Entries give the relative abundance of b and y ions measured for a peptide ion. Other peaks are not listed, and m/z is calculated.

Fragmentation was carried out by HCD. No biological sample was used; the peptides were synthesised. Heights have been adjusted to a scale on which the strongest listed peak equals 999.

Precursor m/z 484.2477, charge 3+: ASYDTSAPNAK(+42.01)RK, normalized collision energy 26
(159.076 | 200) "b2"
(303.214 | 10) "y2"
(378.230 | 170) "y6 2+"
(413.748 | 80) "y7 2+"
(437.167 | 30) "b4"
(457.264 | 200) "y8 2+"
(473.319 | 10) "y3"
(507.788 | 609) "y9 2+"
(538.214 | 30) "b5"
(544.357 | 10) "y4"
(565.302 | 999) "y10 2+"
(646.833 | 949) "y11 2+"
(658.399 | 20) "y5"
(690.349 | 400) "y12 2+"
(755.452 | 230) "y6"
(826.489 | 30) "y7"
(913.521 | 30) "y8"
(1014.569 | 10) "y9"

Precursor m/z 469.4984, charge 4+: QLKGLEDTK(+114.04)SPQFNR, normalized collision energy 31
(175.119 | 120) "y1"
(218.619 | 20) "y3 2+"
(242.150 | 30) "b2"
(289.162 | 210) "y2"
(331.174 | 400) "y5 2+"
(374.690 | 60) "y6 2+"
(427.266 | 10) "b4"
(436.230 | 999) "y3"
(437.902 | 30) "b11 3+"
(443.237 | 50) "b8 2+"
(495.759 | 120) "y7 2+"
(540.350 | 20) "b5"
(545.281 | 20) "y13 3+"
(546.283 | 140) "y8 2+"
(564.289 | 280) "y4"
(603.797 | 30) "y9 2+"
(607.822 | 20) "b10 2+"
(656.349 | 20) "b11 2+"
(661.342 | 909) "y5"
(668.318 | 10) "y10 2+"
(669.393 | 20) "b6"
(748.374 | 440) "y6"
(753.371 | 10) "y12 2+"
(784.420 | 20) "b7"
(885.468 | 110) "b8"
(990.512 | 20) "y7"

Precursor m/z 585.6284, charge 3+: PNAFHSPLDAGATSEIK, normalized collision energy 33
(147.113 | 310) "y1"
(212.103 | 360) "b2"
(260.197 | 460) "y2"
(283.140 | 240) "b3"
(284.137 | 290) "b5 2+"
(327.653 | 260) "b6 2+"
(376.180 | 190) "b7 2+"
(389.239 | 40) "y3"
(430.208 | 120) "b4"
(432.722 | 80) "b8 2+"
(476.271 | 210) "y4"
(490.235 | 559) "b9 2+"
(525.754 | 80) "b10 2+"
(551.293 | 230) "y11 2+"
(554.265 | 90) "b11 2+"
(567.267 | 260) "b5"
(577.319 | 370) "y5"
(589.783 | 30) "b12 2+"
(648.356 | 240) "y6"
(654.299 | 450) "b6"
(663.338 | 110) "y13 2+"
(705.378 | 949) "y7"
(772.391 | 30) "y15 2+"
(776.415 | 559) "y8"
(829.413 | 130) "y16 2+"
(864.436 | 100) "b8"
(891.442 | 999) "y9"
(979.463 | 150) "b9"
(1004.526 | 220) "y10"
(1101.579 | 350) "y11"
(1107.522 | 40) "b11"
(1188.611 | 190) "y12"

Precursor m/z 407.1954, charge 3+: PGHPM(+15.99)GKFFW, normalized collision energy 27
(146.574 | 40) "b3 2+"
(155.081 | 20) "b2"
(205.097 | 759) "y1"
(268.618 | 50) "b5 2+"
(292.140 | 999) "b3"
(352.166 | 200) "y2"
(361.176 | 120) "b7 2+"
(389.193 | 80) "b4"
(434.710 | 360) "b8 2+"
(464.723 | 969) "y7 2+"
(499.234 | 20) "y3"
(508.245 | 200) "b9 2+"
(536.229 | 40) "b5"
(561.763 | 190) "y9 2+"
(593.250 | 20) "b6"
(684.350 | 170) "y5"
(721.345 | 90) "b7"
(831.386 | 70) "y6"
(868.413 | 50) "b8"
(928.439 | 110) "y7"

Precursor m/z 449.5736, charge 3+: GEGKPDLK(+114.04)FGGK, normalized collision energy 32
(147.113 | 170) "y1"
(187.071 | 300) "b2"
(204.134 | 200) "y2"
(261.156 | 500) "y3"
(372.188 | 30) "b4"
(408.224 | 999) "y4"
(488.267 | 739) "y8 2+"
(552.314 | 130) "y9 2+"
(580.825 | 120) "y10 2+"
(584.267 | 180) "b6"
(645.346 | 30) "y11 2+"
(650.362 | 240) "y5"
(697.352 | 110) "b7"
(763.446 | 180) "y6"
(878.473 | 160) "y7"
(975.526 | 849) "y8"

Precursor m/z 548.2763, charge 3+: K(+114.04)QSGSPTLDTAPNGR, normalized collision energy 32
(175.119 | 50) "y1"
(222.122 | 110) "y4 2+"
(232.140 | 20) "y2"
(346.183 | 40) "y3"
(371.204 | 80) "b2"
(400.698 | 40) "b7 2+"
(422.220 | 10) "y8 2+"
(443.236 | 999) "y4"
(458.236 | 40) "b3"
(514.273 | 270) "y5"
(521.270 | 30) "y10 2+"
(565.278 | 20) "b10 2+"
(602.289 | 270) "b5"
(615.321 | 410) "y6"
(730.348 | 460) "y7"
(800.390 | 280) "b7"
(843.432 | 110) "y8"
(913.474 | 60) "b8"
(944.480 | 20) "y9"
(1028.501 | 30) "b9"

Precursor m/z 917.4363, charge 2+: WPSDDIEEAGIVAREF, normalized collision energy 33
(166.086 | 30) "y1"
(284.139 | 150) "b2"
(371.171 | 140) "b3"
(451.230 | 120) "y3"
(486.198 | 50) "b4"
(522.267 | 320) "y4"
(601.225 | 110) "b5"
(621.336 | 420) "y5"
(714.309 | 30) "b6"
(734.420 | 110) "y6"
(770.376 | 20) "b14 2+"
(791.441 | 659) "y7"
(824.397 | 360) "y15 2+"
(834.897 | 30) "b15 2+"
(843.352 | 30) "b7"
(862.478 | 689) "y8"
(972.395 | 30) "b8"
(991.521 | 629) "y9"
(1043.432 | 10) "b9"
(1100.453 | 20) "b10"
(1120.563 | 999) "y10"
(1213.537 | 20) "b11"
(1233.647 | 360) "y11"
(1312.606 | 10) "b12"
(1348.674 | 230) "y12"
(1463.701 | 230) "y13"
(1550.733 | 460) "y14"
(1647.786 | 320) "y15"

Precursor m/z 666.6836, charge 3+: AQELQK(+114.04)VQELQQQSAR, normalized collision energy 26
(175.119 | 180) "y1"
(200.103 | 779) "b2"
(246.156 | 80) "y2"
(329.146 | 539) "b3"
(333.188 | 190) "y3"
(359.186 | 60) "y6 2+"
(415.728 | 90) "y7 2+"
(442.230 | 140) "b4"
(461.247 | 290) "y4"
(520.280 | 50) "b8 2+"
(544.278 | 140) "y9 2+"
(570.288 | 150) "b5"
(584.801 | 110) "b9 2+"
(589.305 | 629) "y5"
(593.812 | 90) "y10 2+"
(641.344 | 40) "b10 2+"
(705.373 | 50) "b11 2+"
(714.881 | 330) "y11 2+"
(717.364 | 749) "y6"
(778.911 | 260) "y12 2+"
(812.426 | 130) "b6"
(830.448 | 330) "y7"
(835.453 | 400) "y13 2+"
(899.974 | 999) "y14 2+"
(911.495 | 180) "b7"
(959.490 | 380) "y8"
(1087.549 | 450) "y9"
(1168.596 | 80) "b9"
(1186.617 | 150) "y10"
(1428.755 | 30) "y11"

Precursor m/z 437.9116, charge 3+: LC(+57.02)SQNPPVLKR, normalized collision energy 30
(175.119 | 330) "y1"
(274.122 | 210) "b2"
(303.214 | 70) "y2"
(306.713 | 150) "y5 2+"
(355.240 | 599) "y6 2+"
(361.154 | 20) "b3"
(412.261 | 80) "y7 2+"
(416.298 | 130) "y3"
(476.290 | 30) "y8 2+"
(489.213 | 20) "b4"
(515.366 | 140) "y4"
(519.806 | 170) "y9 2+"
(599.822 | 250) "y10 2+"
(603.255 | 130) "b5"
(612.419 | 659) "y5"
(709.472 | 999) "y6"
(823.515 | 350) "y7"
(951.573 | 30) "y8"

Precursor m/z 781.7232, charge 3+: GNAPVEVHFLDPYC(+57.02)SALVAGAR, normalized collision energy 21
(172.072 | 230) "b2"
(243.109 | 210) "b3"
(303.178 | 140) "y3"
(374.215 | 210) "y4"
(439.230 | 20) "b5"
(452.737 | 120) "y9 2+"
(473.283 | 240) "y5"
(582.795 | 629) "y11 2+"
(586.367 | 270) "y6"
(590.293 | 60) "b11 2+"
(638.820 | 50) "b12 2+"
(640.309 | 180) "y12 2+"
(657.404 | 140) "y7"
(667.341 | 30) "b7"
(720.351 | 140) "b13 2+"
(744.436 | 330) "y8"
(770.385 | 70) "y14 2+"
(800.367 | 200) "b14 2+"
(838.914 | 70) "y15 2+"
(843.883 | 100) "b15 2+"
(879.401 | 170) "b16 2+"
(888.448 | 70) "y16 2+"
(904.467 | 300) "y9"
(935.943 | 170) "b17 2+"
(952.970 | 90) "y17 2+"
(985.477 | 100) "b18 2+"
(1002.504 | 80) "y18 2+"
(1020.996 | 60) "b19 2+"
(1051.030 | 999) "y19 2+"
(1064.552 | 80) "b10"
(1067.530 | 50) "y10"
(1086.549 | 140) "y20 2+"
(1164.583 | 100) "y11"
(1179.579 | 270) "b11"
(1279.610 | 60) "y12"
(1439.695 | 70) "b13"

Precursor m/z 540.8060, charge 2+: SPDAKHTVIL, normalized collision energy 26
(132.102 | 60) "y1"
(185.092 | 60) "b2"
(245.186 | 420) "y2"
(300.119 | 50) "b3"
(369.182 | 60) "b7 2+"
(371.156 | 20) "b4"
(418.717 | 639) "b8 2+"
(448.764 | 60) "y8 2+"
(475.259 | 999) "b9 2+"
(497.290 | 120) "y9 2+"
(499.251 | 30) "b5"
(582.361 | 30) "y5"
(636.310 | 20) "b6"
(710.456 | 30) "y6"
(737.358 | 70) "b7"
(781.493 | 40) "y7"
(836.426 | 509) "b8"
(896.520 | 90) "y8"
(949.510 | 50) "b9"